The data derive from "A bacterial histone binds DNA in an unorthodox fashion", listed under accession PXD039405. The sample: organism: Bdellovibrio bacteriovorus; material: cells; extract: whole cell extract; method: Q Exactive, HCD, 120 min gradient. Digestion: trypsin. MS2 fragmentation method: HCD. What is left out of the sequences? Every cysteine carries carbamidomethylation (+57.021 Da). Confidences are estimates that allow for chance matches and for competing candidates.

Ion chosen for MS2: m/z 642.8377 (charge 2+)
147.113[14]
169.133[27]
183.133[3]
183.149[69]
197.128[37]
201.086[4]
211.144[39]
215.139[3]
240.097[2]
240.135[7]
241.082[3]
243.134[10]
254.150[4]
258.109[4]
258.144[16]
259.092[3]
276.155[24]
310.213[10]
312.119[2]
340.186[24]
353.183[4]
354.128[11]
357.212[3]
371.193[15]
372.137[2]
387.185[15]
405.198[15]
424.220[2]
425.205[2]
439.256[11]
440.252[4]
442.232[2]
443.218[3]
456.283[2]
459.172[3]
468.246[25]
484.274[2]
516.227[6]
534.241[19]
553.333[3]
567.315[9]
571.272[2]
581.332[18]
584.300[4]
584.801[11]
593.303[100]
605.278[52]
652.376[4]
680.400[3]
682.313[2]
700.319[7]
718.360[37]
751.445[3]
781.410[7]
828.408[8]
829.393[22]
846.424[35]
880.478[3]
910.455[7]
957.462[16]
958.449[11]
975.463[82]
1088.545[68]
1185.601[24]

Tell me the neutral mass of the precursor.
Result 1283.661 Da; calc: (m/z − 1.00728) × 2.

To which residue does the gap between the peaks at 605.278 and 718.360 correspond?
They sit 113.082 apart, and that matches leucine or isoleucine (L/I) (residue mass 113.084).

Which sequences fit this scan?
VPLEQIAEEEK, firm, 99%

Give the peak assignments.
147.113 y1, 169.133 a2, 183.149 internal PL-CO, 197.128 b2, 201.086 internal AE, 211.144 internal PL, 215.139 internal LE-CO, 240.097 internal EQ-H2O, 241.082 internal EE-H2O, 243.134 internal LE, 258.109 internal EQ, 258.144 y2-H2O, 259.092 internal EE, 276.155 y2, 310.213 b3, 340.186 internal PLE, 353.183 internal LEQ-H2O, 371.193 internal LEQ, 387.185 y3-H2O, 405.198 y3, 439.256 b4, 442.232 internal EQIA, 459.172 internal AEEE, 468.246 internal PLEQ, 484.274 internal LEQI, 516.227 y4-H2O, 534.241 y4, 567.315 b5, 581.332 internal PLEQI, 584.300 y10-H2O++, 593.303 y10++, 605.278 y5, 680.400 b6, 718.360 y6, 828.408 y7-H2O, 829.393 y7-NH3, 846.424 y7, 880.478 b8, 975.463 y8, 1088.545 y9, 1185.601 y10

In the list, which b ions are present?
b2, b3, b4, b5, b6 and b8.

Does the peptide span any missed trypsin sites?
Missed sites: 0.